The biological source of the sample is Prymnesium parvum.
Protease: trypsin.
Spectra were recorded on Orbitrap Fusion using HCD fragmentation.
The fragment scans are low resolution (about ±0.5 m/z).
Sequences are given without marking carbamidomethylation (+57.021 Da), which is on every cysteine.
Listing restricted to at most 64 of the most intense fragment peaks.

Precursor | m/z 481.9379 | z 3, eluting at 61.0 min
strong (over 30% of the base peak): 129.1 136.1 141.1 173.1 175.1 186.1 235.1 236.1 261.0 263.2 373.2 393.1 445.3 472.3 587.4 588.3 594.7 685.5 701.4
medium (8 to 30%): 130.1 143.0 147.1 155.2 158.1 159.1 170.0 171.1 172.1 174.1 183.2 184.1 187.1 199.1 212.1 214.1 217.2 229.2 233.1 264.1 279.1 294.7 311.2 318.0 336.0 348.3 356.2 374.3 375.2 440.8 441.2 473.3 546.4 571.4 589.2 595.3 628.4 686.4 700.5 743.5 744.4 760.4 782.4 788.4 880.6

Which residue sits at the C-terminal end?
Arginine [R].

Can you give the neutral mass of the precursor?
1442.792 Da, i.e. (m/z − 1.00728) × 3.

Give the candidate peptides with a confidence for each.
- GGAAPPLHGGEVLLR 0.99

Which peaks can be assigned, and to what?
- 594.7: y_11++
- 186.1: b_3
- 175.1: y_1
- 701.4: b_8
- 441.2: y_8++
- 880.6: y_8
- 743.5: y_7
- 158.1: a_3 or y_1-NH3

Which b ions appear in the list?
b3 and b8.

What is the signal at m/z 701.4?
m/z 701.4 is identified as b_8, representing the first 8 residues (GGAAPPLH), charge 1+.